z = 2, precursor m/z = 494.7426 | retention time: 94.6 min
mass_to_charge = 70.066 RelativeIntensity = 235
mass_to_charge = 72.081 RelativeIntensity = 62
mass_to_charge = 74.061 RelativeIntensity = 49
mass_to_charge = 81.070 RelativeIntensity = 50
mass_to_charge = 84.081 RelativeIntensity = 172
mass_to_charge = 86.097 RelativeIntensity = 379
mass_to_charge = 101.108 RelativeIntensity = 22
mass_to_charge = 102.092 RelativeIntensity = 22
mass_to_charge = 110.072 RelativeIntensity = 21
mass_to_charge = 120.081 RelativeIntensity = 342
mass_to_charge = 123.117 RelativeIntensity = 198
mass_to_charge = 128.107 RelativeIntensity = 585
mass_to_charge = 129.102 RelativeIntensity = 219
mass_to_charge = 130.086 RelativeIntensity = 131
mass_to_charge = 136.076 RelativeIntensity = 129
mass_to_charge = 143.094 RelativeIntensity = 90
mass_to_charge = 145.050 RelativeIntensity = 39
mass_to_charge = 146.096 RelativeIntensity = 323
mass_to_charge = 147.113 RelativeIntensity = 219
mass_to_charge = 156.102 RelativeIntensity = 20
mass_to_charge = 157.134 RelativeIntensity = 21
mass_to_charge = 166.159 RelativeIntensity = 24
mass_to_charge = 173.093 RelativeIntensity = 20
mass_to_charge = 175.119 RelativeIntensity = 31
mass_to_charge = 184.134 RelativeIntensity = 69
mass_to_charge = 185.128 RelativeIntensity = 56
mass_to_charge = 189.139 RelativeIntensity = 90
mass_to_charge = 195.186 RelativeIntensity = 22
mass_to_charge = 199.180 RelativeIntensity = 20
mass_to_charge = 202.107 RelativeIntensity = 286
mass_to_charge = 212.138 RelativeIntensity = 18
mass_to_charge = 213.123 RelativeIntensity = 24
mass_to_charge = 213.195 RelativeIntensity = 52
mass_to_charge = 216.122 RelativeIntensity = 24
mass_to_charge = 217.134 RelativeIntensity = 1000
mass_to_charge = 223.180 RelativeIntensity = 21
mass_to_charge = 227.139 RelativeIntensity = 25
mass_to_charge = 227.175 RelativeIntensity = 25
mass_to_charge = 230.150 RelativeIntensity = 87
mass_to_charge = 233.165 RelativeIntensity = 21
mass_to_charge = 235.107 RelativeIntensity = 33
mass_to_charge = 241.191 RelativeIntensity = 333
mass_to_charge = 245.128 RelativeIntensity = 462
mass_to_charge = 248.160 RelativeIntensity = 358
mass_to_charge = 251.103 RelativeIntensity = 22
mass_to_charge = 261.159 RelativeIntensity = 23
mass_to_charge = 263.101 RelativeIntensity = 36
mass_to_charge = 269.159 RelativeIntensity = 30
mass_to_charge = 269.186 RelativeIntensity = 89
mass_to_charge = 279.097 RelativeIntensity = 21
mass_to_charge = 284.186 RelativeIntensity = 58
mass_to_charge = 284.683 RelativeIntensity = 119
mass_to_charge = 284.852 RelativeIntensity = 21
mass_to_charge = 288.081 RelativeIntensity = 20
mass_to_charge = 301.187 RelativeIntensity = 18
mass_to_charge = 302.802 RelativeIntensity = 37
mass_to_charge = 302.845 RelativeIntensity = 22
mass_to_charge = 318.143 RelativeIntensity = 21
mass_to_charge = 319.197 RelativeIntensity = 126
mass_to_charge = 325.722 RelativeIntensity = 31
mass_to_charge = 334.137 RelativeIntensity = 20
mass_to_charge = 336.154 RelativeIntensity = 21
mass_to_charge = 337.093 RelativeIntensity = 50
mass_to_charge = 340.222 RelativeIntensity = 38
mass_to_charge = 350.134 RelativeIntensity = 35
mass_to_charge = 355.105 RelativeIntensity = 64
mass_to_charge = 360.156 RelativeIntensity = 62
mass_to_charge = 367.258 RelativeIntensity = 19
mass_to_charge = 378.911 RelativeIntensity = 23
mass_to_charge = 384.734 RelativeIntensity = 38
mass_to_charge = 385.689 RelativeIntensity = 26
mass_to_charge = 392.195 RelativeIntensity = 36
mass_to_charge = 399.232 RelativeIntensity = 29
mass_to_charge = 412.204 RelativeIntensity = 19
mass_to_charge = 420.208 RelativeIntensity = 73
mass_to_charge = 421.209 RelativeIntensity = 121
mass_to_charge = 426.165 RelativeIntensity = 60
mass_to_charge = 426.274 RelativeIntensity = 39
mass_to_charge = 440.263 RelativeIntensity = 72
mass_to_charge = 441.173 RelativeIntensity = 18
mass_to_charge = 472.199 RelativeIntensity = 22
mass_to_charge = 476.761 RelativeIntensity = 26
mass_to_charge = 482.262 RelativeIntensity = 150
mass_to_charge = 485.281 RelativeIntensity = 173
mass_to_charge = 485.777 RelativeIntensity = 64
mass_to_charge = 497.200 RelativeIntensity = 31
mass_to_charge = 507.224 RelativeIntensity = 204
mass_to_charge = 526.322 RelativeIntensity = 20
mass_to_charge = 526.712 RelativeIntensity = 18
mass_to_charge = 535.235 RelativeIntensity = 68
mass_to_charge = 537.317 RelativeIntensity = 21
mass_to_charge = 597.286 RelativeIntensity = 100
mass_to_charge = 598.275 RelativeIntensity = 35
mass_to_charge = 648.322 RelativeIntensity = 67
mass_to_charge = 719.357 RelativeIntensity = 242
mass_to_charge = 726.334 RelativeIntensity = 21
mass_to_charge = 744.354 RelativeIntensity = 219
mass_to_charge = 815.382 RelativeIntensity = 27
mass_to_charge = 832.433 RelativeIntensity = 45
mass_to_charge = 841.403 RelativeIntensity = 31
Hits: none found
Measured neutral mass: 987.471 Da

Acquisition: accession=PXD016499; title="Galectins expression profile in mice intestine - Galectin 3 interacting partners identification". The material is from Mus musculus. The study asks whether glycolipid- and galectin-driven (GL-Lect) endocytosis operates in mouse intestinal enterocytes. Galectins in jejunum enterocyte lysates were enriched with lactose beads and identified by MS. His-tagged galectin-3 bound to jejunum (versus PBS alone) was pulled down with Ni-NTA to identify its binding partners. Recorded for this sample: strain: C57BL/6; material: jejunum enterocytes. Proteins were digested with trypsin. Fragmentation was carried out by HCD.